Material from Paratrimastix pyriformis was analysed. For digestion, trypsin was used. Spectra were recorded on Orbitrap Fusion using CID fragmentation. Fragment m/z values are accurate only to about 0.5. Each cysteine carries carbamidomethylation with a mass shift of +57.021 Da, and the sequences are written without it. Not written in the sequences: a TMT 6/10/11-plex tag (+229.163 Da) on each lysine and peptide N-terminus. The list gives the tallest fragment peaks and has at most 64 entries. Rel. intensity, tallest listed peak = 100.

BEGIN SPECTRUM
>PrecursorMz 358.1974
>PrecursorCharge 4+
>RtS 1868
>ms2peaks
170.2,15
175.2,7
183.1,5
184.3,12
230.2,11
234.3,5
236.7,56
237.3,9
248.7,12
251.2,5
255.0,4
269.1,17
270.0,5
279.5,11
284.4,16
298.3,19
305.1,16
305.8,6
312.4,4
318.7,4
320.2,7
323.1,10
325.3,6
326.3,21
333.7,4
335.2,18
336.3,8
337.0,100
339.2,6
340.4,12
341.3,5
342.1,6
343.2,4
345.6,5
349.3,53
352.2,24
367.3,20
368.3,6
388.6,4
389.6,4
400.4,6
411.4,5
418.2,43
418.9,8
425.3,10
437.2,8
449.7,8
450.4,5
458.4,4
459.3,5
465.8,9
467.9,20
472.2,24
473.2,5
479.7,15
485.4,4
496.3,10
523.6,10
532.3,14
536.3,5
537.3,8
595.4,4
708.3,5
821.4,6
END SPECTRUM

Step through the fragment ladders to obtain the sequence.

Precursor m/z = 358.1974, charge = 4+, neutral mass = 1428.760 Da.

y ions: C-terminus first, starting mass water plus a proton (19.018):
y1 175.2: +156.2 = R
y2 335.2: +160.0 = C(+57.02)
y3 472.2: +137.0 = H
MH+ - last y ion: 957.6 = an unresolved gap

b series, N-terminal end first, starting from the mass of a proton (1.007):
b1 367.3: +366.3 = H with the terminal +229.16
b2 496.3: +129.0 = E
b3 595.4: +99.1 = V
b4 708.3: +112.9 = L/I

Between the cleavages of b 708.3 and y 472.2, by the precursor mass: 250.3 = a gap that fits H + L/I, or S + Y (order open)

Together the steps give HEVL[250.3 Da]HCR, with each open stretch written as its mass. Mass does not tell L from I, so L stands for either.

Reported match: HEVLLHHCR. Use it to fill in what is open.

250.3 Da is LH, whose residues add up to 250.143.
Peptide mass: 1428.761 Da (calculated).

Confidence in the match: high, 99%
Labelled peaks:
236.7 → y3^2+
349.3 → y8-H2O^3+
418.2 → y6^2+
472.2 → y3
467.9 → y7^2+
367.3 → b1
298.3 → b3^2+
335.2 → y2
305.1 → y4^2+
479.7 → b6^2+
532.3 → y8^2+
248.7 → b2^2+
184.3 → b1^2+
279.5 → y6^3+
496.3 → b2
175.2 → y1
339.2 → a1
368.3 → b1 isotope
473.2 → y3 isotope
708.3 → b4
411.4 → b5^2+
595.4 → b3